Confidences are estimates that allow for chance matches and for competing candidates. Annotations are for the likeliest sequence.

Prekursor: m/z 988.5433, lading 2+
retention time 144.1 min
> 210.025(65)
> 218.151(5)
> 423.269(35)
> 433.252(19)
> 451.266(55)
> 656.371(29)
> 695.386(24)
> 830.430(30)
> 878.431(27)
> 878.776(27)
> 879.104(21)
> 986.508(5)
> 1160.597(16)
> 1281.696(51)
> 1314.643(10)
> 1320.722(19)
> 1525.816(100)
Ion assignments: y2 +AK (218.151), y7 (656.371), y10 +VAC(cam) (986.508), y13 +PVV (1281.696), y15 +PF (1525.816), b4 (451.266), b6 +PF (695.386), b12 (1320.722), b16++ (830.430), b4-H2O (433.252), a4 (423.269)
First choice: LLSHPFPVVVAC(cam)PGNAVAK (highly likely, 90%)
PTMs: carbamidomethylation on C12
Monoisotopic mass: 1975.0713 Da
Precursor mass error: +0.4 ppm
Intensity explained: 69%
From protein: Enoyl-CoA hydratase/isomerase family protein (PP_1845, Q88LT2)
Protein positions: 87-105
Order not fixed by the main ion series: L1-H4, P5-F6, P7-V9, V10-C12, P13-A16, A18-K19

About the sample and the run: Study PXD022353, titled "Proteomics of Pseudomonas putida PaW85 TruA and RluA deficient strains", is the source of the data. Sample origin: Pseudomonas putida KT2440. Recorded for this sample: strain: PaW85 (KT2440 isogenic); material: whole cells; genotype: truA deletion; medium: M9 glucose + casamino acids; time: mid-log phase. The protease here was trypsin. Data were collected on LTQ Orbitrap XL.